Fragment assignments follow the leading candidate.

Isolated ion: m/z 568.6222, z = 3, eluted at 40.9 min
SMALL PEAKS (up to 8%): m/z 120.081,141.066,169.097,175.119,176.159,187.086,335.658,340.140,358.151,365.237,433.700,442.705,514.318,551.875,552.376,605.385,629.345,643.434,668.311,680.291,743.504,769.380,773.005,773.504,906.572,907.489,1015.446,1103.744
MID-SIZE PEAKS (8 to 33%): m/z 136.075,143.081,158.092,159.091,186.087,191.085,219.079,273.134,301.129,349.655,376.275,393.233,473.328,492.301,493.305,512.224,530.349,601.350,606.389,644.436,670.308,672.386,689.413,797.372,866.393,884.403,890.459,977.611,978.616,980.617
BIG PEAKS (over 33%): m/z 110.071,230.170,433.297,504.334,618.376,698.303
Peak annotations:
m/z 376.275: y1 +K[TMT6plex]
m/z 433.297: y2 +G
m/z 504.334: y3 +A
m/z 618.376: y4 +N
m/z 689.413: y5 +A
m/z 907.489: y7 +SM
m/z 301.129: b2 +HY
m/z 358.151: b3 +G
m/z 512.224: b5 +PG
m/z 698.303: b6 +W
m/z 349.655: b6 2+
m/z 797.372: b7 +V
m/z 884.403: b8 +S
m/z 442.705: b8 2+
m/z 1015.446: b9 +M
m/z 601.350: y4-NH3
m/z 672.386: y5-NH3
m/z 890.459: y7-NH3
m/z 340.140: b3-H2O
m/z 680.291: b6-H2O
m/z 866.393: b8-H2O
m/z 433.700: b8-H2O 2+
m/z 273.134: a2
m/z 670.308: a6
m/z 769.380: a7
m/z 158.092: internal AN-CO
m/z 186.087: internal AN
m/z 191.085: internal SM-CO
m/z 219.079: internal SM
m/z 110.071: immonium H
m/z 136.075: immonium Y
m/z 159.091: immonium W
m/z 230.170: tag ion
Match: HYGPGWVSMANAGK[TMT6plex] (prob. 99%)
PTMs: a TMT 6/10/11-plex tag on K14; Molecular formula: C74[13C]4H115N20[15N]O20S; Monoisotopic mass: 1702.8453 Da; Precursor error: -0.3 ppm; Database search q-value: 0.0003; Protein match: Peptidyl-prolyl cis-trans isomerase B (Ppib, P24369); Protein positions: 132-145; Measured neutral mass: 1702.845 Da

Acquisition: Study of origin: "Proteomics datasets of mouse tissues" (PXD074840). The material is from Mus musculus. Sample details: strain: C57BL/6N; sex: male and female mixed in TMT set. Proteins were digested with trypsin. The instrument was Orbitrap Exploris 240, and the fragmentation method was HCD.